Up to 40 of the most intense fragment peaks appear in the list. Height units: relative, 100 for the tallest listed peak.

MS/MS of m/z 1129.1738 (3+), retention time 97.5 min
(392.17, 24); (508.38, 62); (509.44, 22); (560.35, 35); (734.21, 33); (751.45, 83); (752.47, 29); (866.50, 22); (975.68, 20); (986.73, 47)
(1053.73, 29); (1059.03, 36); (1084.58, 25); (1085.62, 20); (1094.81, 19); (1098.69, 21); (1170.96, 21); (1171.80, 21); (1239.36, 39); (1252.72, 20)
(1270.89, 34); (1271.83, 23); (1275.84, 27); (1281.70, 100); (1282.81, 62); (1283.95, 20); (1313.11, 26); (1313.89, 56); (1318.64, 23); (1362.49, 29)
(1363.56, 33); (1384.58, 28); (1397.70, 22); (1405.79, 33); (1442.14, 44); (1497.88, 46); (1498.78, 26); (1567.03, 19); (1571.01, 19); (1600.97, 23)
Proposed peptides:
- DLYLASVFHATAFEWDTDGNPFDQDIYGR plus a sodium ion in place of a proton (+21.982 Da), site not determined [low, 40%]
Peak assignments:
1281.70  y11
751.45  y6
1282.81  y11 isotope
508.38  y4
1497.88  y26 2+
1239.36  y21 2+
1405.79  y24 2+
752.47  y6 isotope
1362.49  y23 2+
1084.58  y18 2+
392.17  b3
509.44  y4 isotope
866.50  y7
1170.96  y20 2+
975.68  y16 2+ or b17-H2O 2+

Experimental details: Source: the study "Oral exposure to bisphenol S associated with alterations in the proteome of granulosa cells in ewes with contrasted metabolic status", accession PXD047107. Organism(s): Ovis aries. Conditions of this sample: strain: Ile-de-France; material: granulosa cells from preovulatory follicles; fraction: gel band 3. Protein digestion was performed with trypsin. Spectra were acquired on LTQ Orbitrap Velos. Expect fragment mass errors of up to 0.5 m/z.